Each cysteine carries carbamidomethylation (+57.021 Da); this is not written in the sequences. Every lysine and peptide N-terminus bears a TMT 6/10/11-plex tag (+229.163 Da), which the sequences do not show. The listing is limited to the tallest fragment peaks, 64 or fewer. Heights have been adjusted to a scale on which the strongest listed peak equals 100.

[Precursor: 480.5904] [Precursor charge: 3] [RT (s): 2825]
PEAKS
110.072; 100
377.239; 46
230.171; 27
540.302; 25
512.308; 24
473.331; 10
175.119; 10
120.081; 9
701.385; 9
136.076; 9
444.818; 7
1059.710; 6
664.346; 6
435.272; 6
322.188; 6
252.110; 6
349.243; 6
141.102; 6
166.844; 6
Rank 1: FYVHNDIFR
Conf.: 0.99
Lower-ranked matches: none close
Elemental formula: C66[13C]4H99N16[15N]O16 | Precursor error: -4.6 ppm | Explained intensity: 86% | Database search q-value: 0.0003 | Residues the ladder does not order: V3-H4, N5-D6
Ion assignments: 110.07 (H immonium), 120.08 (F immonium), 136.08 (Y immonium), 175.12 (y1), 230.17 (cleaved tag), 252.11 (internal HN), 322.19 (y2), 349.24 (a1), 377.24 (b1), 435.27 (y3), 512.31 (a2), 540.30 (b2), 664.35 (y5)

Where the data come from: The sample comes from Danio rerio. Experimental condition: material: testis; time: 21 days exposure. Enzymatic digestion was performed using trypsin. Acquisition instrument: Q Exactive.